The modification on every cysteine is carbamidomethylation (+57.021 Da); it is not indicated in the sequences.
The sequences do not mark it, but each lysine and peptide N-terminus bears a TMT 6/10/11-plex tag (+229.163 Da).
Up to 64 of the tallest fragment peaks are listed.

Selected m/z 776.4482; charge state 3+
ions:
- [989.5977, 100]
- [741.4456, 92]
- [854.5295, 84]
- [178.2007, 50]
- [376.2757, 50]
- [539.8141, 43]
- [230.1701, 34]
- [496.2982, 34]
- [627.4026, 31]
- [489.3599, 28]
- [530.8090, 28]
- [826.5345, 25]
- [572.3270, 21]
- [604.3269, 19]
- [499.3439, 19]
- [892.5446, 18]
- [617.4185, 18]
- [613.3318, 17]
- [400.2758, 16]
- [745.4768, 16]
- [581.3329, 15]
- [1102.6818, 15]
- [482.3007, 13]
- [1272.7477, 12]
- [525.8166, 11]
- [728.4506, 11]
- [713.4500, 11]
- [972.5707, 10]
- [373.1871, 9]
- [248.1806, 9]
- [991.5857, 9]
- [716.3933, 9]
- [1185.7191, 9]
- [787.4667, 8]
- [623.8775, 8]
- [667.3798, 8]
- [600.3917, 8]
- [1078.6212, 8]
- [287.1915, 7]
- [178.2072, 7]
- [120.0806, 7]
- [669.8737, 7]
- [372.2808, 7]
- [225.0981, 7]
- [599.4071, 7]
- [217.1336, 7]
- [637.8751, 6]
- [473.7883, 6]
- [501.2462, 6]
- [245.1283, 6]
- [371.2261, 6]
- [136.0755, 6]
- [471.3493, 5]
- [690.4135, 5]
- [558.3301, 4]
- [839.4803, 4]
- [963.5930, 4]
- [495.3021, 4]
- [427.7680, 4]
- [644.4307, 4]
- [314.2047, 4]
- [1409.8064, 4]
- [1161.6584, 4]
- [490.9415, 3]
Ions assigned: y1 +K = 376.2757 | y2 +L = 489.3599 | y3 +Q = 617.4185 | y4 +Q = 745.4768 | y5 +F = 892.5446 | y6 +P = 989.5977 | y6^2 = 495.3021 | y7 +L = 1102.6818 | b1 +G = 287.1915 | b2 +I = 400.2758 | b3 +V = 499.3439 | b4 +Q = 627.4026 | b5 +N = 741.4456 | b6 +L = 854.5295 | b7 +H = 991.5857 | b7^2 = 496.2982 | b8 +S = 1078.6212 | b8^2 = 539.8141 | b9^2 +M[+15.9949] = 613.3318 | b10^2 +L = 669.8737 | y3-H2O = 599.4071 | y3-NH3 = 600.3917 | y4-NH3 = 728.4506 | y6-NH3 = 972.5707 | y8-CH4SO = 1185.7191 | y9-CH4SO = 1272.7477 | y10-CH4SO = 1409.8064 | b8-H2O^2 = 530.8090 | b9-CH4SO = 1161.6584 | b9-H2O^2 = 604.3269 | a2 = 372.2808 | a3 = 471.3493 | a5 = 713.4500 | a6 = 826.5345 | a7 = 963.5930 | int(PF-CO) = 217.1336 | int(HS) = 225.0981 | int(PF) = 245.1283 | int(PFQ) = 373.1871 | int(PFQQ) = 501.2462 | Imm-F = 120.0806 | cleaved tag = 230.1701
Sequence: GIVQNLHSM[+15.9949]LPFQQLK
Estimated confidence: secure, 99%
Could also be: none found
Elemental formula: C100[13C]8H177N25[15N]2O27S
Bonds covered: 15 of 15
Protein match: Sedoheptulokinase (Shpk, Q9D5J6)
Residues: 403-418
Precursor neutral mass: 2326.323 Da

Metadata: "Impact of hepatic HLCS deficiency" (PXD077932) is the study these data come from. Organism: Mus musculus. Recorded for this sample: run type: fraction series; material: liver; genotype: Hlcs floxed; time: 24 h fasted; tmt mix: eGFP-injected control and iCre-injected Hlcs liver knockout; fraction: 12. The protein sample was treated with trypsin for digestion. Which instrument and fragmentation? Orbitrap Fusion Lumos and HCD.